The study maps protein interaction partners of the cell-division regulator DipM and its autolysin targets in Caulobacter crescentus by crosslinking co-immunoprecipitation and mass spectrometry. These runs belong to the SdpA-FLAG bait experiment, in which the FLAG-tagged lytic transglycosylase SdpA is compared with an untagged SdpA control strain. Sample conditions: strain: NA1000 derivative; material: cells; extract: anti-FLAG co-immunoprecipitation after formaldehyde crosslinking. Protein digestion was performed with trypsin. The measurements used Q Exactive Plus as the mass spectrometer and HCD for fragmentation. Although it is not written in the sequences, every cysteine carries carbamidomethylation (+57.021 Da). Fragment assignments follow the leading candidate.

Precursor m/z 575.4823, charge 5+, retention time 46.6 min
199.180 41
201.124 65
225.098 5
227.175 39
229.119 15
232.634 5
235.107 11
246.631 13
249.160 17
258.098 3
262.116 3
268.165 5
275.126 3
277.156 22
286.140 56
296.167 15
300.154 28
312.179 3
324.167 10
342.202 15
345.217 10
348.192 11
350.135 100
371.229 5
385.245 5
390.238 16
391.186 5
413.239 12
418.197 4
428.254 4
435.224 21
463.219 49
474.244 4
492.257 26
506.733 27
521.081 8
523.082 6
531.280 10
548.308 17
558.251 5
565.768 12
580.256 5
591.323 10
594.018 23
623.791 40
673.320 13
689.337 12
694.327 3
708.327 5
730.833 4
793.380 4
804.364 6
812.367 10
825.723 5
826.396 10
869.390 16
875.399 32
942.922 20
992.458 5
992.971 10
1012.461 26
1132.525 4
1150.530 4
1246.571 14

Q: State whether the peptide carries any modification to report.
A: Nope.

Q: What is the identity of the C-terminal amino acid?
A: Arginine, R.

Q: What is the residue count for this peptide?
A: 25 residues.

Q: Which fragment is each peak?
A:
mz,ion
268.165,internal PAV
286.140,b3
312.179,y2
324.167,internal VSH
342.202,internal LDI
492.257,internal PAVSH
506.733,y8++
591.323,internal PAVSHV
623.791,y10++
673.320,y11++
689.337,y5
730.833,y12++
793.380,y20+++
804.364,y6
812.367,y13++
825.723,y21+++
869.390,y14++
875.399,y7
942.922,y15++
992.458,y16++
1012.461,y8
1150.530,b21++
1246.571,y10

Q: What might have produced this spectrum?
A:
#1 GLDIPAVSHVFNYDVPHHADDYVHR [0.99]